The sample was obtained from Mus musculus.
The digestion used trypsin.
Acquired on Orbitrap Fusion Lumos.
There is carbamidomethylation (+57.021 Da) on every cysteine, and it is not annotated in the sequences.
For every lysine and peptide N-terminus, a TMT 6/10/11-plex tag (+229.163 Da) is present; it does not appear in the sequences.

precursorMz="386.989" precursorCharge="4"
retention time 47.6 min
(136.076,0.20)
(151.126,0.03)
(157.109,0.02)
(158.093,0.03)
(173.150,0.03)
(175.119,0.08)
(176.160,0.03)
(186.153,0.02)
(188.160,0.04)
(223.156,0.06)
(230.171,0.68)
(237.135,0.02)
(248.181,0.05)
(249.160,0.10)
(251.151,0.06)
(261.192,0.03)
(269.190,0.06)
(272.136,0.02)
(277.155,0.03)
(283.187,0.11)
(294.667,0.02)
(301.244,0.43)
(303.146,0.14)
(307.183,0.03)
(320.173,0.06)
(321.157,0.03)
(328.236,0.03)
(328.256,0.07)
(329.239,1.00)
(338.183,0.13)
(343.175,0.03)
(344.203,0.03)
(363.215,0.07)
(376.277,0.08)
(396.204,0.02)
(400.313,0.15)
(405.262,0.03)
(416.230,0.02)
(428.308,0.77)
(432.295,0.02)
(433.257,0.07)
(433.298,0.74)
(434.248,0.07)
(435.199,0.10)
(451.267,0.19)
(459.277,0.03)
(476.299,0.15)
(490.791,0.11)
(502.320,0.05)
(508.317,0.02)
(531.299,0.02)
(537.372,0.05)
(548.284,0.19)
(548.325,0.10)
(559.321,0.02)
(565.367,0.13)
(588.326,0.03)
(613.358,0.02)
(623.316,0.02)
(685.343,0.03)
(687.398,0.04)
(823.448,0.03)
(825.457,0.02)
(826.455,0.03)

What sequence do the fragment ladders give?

Precursor at m/z 386.989 and 4+, hence neutral mass 1543.927 Da.

Starting from water plus a proton (19.018), the y series reads from the C-terminus:
y1 376.277: +357.259 = K(+229.16)
y2 433.298: +57.021 = G
y3 548.325: +115.027 = a mass that would fit D
Difference between MH+ and the last y ion: 996.61 = a stretch of undetermined residues

b series, read from the N-terminus, beginning at a proton (1.007):
b1 329.239: +328.232 = V with the terminal +229.16
b2 428.308: +99.069 = V
b3 565.367: +137.059 = H

The complement of y 548.325 lies 432.25 from b 565.367: a stretch of undetermined residues

Partial sequence: VVH[432.25 Da][115.027 Da]GK.

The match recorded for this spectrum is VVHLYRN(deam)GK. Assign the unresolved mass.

432.25 = LYR (calculated 432.249)
115.027 = N(deam) (calculated 115.027)
Whole peptide: calculated 1543.924 Da, measured 1543.927.

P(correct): 99%
Fragment matches: {"136.076": "imm. Y", "223.156": "internal-HL-CO", "230.171": "intact tag", "237.135": "internal-VH", "249.160": "internal-LY-CO", "251.151": "internal-HL", "272.136": "internal-RN(deam)", "277.155": "internal-LY", "283.187": "b_3++", "301.244": "a_1", "320.173": "internal-YR", "329.239": "b_1", "344.203": "y_4-NH3++", "376.277": "y_1", "400.313": "a_2", "428.308": "b_2", "433.257": "internal-LYR", "433.298": "y_2", "434.248": "y_5++", "435.199": "internal-YRN(deam)", "490.791": "y_6++", "531.299": "y_3-NH3", "537.372": "a_3", "548.284": "internal-LYRN(deam)", "548.325": "y_3", "559.321": "y_7++", "565.367": "b_3", "687.398": "y_4-NH3"}